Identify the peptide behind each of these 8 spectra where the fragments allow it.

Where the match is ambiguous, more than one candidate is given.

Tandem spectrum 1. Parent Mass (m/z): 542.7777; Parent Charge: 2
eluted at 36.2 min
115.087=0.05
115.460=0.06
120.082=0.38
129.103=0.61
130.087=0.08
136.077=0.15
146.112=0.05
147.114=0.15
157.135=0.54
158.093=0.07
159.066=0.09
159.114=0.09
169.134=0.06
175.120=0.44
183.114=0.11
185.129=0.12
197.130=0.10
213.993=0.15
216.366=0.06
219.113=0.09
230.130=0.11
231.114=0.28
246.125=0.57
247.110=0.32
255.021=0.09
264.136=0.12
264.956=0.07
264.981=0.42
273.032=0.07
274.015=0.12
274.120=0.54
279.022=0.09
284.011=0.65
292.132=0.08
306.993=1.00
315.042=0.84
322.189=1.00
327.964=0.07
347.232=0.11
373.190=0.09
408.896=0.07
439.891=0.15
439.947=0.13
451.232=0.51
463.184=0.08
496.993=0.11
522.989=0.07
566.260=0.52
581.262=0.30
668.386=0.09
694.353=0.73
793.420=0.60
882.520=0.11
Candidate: QYVKDEFR (very strong)
Modified residues: none
What each peak is: 175.12 (y1), 322.19 (y2), 451.23 (y3), 566.26 (y4), 694.35 (y5), 793.42 (y6), 292.13 (b2), 158.09 (y1-NH3), 274.12 (b2-H2O), 373.19 (b3-H2O), 264.14 (a2), 120.08 (imm. F), 136.08 (imm. Y)

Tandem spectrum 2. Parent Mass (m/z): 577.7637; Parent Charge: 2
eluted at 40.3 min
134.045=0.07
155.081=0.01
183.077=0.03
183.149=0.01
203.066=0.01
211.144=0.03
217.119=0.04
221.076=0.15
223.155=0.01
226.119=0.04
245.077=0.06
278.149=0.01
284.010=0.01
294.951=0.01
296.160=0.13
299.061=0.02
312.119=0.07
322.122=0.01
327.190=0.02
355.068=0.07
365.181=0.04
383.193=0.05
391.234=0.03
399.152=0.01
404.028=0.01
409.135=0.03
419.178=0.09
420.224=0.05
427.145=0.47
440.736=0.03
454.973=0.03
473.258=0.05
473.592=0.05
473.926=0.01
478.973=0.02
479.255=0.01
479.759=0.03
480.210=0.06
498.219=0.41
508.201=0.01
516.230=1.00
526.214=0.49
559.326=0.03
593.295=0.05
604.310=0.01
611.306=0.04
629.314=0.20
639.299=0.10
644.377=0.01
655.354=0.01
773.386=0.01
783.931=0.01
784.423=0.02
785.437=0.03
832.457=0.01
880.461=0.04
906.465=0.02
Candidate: [Gln->pyro-Glu]-QAEDVLPPTSD (very strong)
Modified residues: cyclisation to pyroglutamate on the N-terminus
What each peak is: 134.05 (y1), 221.08 (y2), 322.12 (y3), 419.18 (y4), 516.23 (y5), 629.31 (y6), 183.08 (b2), 312.12 (b3), 427.15 (b4), 526.21 (b5), 639.30 (b6), 203.07 (y2-H2O), 498.22 (y5-H2O), 611.31 (y6-H2O), 409.14 (b4-H2O), 508.20 (b5-H2O), 155.08 (a2), 399.15 (a4), 183.15 (int. LP-CO), 211.14 (int. LP), 245.08 (int. ED), 278.15 (int. PPT-H2O), 296.16 (int. PPT), 383.19 (int. PPTS)

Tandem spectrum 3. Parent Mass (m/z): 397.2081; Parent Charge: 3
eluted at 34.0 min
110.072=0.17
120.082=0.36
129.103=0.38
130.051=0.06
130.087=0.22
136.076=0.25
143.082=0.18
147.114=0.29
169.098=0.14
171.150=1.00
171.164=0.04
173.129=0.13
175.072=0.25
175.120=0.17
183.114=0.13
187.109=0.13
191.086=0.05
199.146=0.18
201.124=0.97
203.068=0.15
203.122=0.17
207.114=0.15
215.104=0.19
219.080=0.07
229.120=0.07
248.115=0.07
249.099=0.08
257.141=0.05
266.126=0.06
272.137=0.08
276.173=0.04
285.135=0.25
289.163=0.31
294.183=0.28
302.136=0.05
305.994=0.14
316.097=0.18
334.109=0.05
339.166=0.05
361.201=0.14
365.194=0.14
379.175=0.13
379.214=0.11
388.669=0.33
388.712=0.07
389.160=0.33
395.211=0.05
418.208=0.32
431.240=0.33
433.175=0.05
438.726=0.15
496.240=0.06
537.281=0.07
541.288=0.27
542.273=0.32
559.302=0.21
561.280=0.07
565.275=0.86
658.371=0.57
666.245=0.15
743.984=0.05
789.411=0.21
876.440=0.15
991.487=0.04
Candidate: VVDSMVQHFK (very strong)
Modified residues: none
What each peak is: 147.11 (y1), 294.18 (y2), 431.24 (y3), 559.30 (y4), 658.37 (y5), 789.41 (y6), 395.21 (y6++), 876.44 (y7), 438.73 (y7++), 496.24 (y8++), 199.15 (b2), 129.10 (y1-H2O), 130.09 (y1-NH3), 276.17 (y2-H2O), 541.29 (y4-H2O), 542.27 (y4-NH3), 171.15 (a2), 302.14 (int. VDS), 316.10 (int. DSM-H2O), 334.11 (int. DSM), 365.19 (int. VQH), 433.18 (int. VDSM), 110.07 (imm. H), 120.08 (imm. F)

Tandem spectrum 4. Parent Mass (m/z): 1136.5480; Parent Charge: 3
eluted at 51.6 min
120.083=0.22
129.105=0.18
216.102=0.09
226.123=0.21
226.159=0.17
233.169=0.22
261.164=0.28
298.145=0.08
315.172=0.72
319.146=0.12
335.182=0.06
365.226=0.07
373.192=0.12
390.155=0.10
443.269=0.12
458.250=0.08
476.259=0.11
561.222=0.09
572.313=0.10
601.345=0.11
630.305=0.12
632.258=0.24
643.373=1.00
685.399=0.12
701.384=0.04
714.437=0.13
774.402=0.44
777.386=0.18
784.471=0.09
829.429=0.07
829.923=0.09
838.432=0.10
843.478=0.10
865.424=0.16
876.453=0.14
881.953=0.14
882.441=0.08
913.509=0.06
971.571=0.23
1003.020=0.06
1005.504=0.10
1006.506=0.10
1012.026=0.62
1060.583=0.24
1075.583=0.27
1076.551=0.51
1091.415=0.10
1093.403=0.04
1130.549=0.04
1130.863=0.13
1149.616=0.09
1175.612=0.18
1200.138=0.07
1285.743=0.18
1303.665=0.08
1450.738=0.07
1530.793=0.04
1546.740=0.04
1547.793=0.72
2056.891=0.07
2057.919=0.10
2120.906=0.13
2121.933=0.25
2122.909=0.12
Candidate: QMFGNADMNTFPTFKFEDPKFEVIEKPQA as its M+1 isotope (moderate); or QMFGNADMN[Deamidated]TFPTFKFEDPKFEVIEKPQA (very weak)
What each peak is (first sequence): 315.17 (y3), 443.27 (y4), 572.31 (y5), 685.40 (y6), 784.47 (y7), 913.51 (y8), 1060.58 (y9), 1285.74 (y11), 643.37 (y11++), 1075.58 (y18++), 2121.93 (b18), 1546.74 (b26++), 298.15 (y3-NH3), 390.16 (b3-NH3), 561.22 (b5-NH3), 632.26 (b6-NH3), 1130.55 (precursor-NH3+++), 319.15 (int. FGN), 601.35 (int. PKFEV), 120.08 (imm. F)

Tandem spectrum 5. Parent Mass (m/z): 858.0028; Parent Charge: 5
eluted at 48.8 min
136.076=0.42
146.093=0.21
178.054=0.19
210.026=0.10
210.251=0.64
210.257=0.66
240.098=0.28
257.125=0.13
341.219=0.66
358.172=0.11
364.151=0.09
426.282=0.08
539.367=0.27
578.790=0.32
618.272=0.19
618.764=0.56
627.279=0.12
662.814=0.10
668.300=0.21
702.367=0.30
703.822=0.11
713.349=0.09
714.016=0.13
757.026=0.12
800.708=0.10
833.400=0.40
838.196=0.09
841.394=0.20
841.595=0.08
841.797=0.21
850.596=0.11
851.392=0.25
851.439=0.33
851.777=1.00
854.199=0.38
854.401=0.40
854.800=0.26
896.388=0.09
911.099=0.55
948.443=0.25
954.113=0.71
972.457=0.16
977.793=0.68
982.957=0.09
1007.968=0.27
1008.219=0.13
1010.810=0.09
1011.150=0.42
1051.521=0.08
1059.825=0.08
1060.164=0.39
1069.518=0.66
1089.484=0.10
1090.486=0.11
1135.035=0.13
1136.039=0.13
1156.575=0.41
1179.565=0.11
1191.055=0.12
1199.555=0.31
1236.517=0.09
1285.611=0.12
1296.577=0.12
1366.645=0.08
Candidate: SSSTKVKDEYMVAEYAVEMPHSSVGGSHLEDASGEIHPPK (weak)
What each peak is: 341.22 (y3), 1179.57 (y11), 1069.52 (y21++), 713.35 (y21+++), 1135.04 (y22++), 757.03 (y22+++), 1199.56 (y23++), 911.10 (y26+++), 954.11 (y27+++), 977.79 (y28+++), 1010.81 (y29+++), 1191.06 (y23-NH3++), 851.39 (b15-NH3++), 854.40 (precursor-H2O^5), 364.15 (int. AEY), 136.08 (imm. Y)

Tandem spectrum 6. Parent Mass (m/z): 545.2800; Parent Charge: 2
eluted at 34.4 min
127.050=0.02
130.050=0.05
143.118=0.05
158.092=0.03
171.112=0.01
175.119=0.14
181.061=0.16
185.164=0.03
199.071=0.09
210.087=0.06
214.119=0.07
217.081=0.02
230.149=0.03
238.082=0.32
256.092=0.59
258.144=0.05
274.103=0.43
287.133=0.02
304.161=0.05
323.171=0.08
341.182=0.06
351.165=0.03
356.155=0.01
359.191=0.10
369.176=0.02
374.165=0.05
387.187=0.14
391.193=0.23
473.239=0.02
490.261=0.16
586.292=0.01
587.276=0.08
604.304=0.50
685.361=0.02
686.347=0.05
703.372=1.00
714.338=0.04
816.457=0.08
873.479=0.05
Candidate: [Acetyl]-SSGIVNVSER (very strong)
Modified residues: acetylation on the N-terminus
What each peak is: 175.12 (y1), 304.16 (y2), 391.19 (y3), 490.26 (y4), 604.30 (y5), 703.37 (y6), 816.46 (y7), 873.48 (y8), 130.05 (b1), 217.08 (b2), 274.10 (b3), 387.19 (b4), 158.09 (y1-NH3), 287.13 (y2-NH3), 374.17 (y3-NH3), 473.24 (y4-NH3), 586.29 (y5-H2O), 587.28 (y5-NH3), 685.36 (y6-H2O), 686.35 (y6-NH3), 199.07 (b2-H2O), 256.09 (b3-H2O), 369.18 (b4-H2O), 359.19 (a4), 143.12 (int. GI-CO), 171.11 (int. GI), 214.12 (int. VN), 258.14 (int. SGI)

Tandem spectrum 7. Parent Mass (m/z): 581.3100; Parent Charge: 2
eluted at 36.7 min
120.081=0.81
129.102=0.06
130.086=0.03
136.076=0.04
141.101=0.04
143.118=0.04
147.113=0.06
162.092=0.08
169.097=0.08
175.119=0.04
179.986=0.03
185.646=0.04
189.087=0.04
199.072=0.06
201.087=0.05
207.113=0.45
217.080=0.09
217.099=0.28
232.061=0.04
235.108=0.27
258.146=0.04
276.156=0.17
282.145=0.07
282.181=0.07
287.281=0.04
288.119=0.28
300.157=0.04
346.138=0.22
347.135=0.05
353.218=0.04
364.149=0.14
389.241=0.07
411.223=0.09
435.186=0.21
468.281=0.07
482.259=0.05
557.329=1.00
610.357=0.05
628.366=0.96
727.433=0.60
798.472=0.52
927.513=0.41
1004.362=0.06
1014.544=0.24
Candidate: FSEAVAPAIEK (very strong)
Modified residues: none
What each peak is: 147.11 (y1), 276.16 (y2), 389.24 (y3), 557.33 (y5), 628.37 (y6), 727.43 (y7), 798.47 (y8), 927.51 (y9), 1014.54 (y10), 235.11 (b2), 364.15 (b3), 435.19 (b4), 129.10 (y1-H2O), 130.09 (y1-NH3), 258.15 (y2-H2O), 610.36 (y6-H2O), 217.10 (b2-H2O), 346.14 (b3-H2O), 207.11 (a2), 141.10 (int. AP-CO), 169.10 (int. AP), 189.09 (int. SE-CO), 199.07 (int. SE-H2O), 201.09 (int. EA), 217.08 (int. SE), 282.15 (int. EAV-H2O), 282.18 (int. PAI), 288.12 (int. SEA), 300.16 (int. EAV), 353.22 (int. APAI), 411.22 (int. PAIE), 120.08 (imm. F)

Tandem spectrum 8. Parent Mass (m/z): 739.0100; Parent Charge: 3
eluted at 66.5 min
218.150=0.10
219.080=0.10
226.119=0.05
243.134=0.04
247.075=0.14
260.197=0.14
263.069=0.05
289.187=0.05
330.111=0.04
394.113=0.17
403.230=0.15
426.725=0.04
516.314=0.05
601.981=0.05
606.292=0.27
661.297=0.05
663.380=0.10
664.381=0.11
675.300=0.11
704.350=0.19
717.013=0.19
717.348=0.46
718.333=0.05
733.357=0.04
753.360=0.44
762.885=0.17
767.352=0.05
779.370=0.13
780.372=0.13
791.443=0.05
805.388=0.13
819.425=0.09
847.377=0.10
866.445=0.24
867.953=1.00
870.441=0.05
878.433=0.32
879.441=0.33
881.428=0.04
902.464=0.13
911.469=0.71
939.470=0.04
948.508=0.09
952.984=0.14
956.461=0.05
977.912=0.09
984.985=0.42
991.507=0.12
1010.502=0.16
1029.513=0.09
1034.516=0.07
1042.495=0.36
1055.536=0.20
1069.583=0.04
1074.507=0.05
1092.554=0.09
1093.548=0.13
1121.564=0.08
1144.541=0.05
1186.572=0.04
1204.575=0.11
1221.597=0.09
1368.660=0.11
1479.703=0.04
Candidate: MDM[Oxidation]SPLRPQNYLFGC[Carbamidomethyl]ELK (strong)
Modified residues: oxidation on M3 and carbamidomethylation on C15
What each peak is: 260.20 (y2), 606.29 (y5), 753.36 (y6), 866.45 (y7), 1029.51 (y8), 1368.66 (y11), 762.89 (y12++), 819.43 (y13++), 867.95 (y14++), 911.47 (y15++), 984.99 (y16++), 1042.50 (y17++), 247.08 (b2), 394.11 (b3), 847.38 (b7), 675.30 (b11++), 902.46 (y15-H2O++), 952.98 (y16-CH4SO++), 1010.50 (y17-CH4SO++), 330.11 (b3-CH4SO), 219.08 (a2), 226.12 (int. PQ), 243.13 (int. EL), 263.07 (int. DM[Oxidation])

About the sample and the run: The sample derives from Homo sapiens. Fragmentation was done with HCD.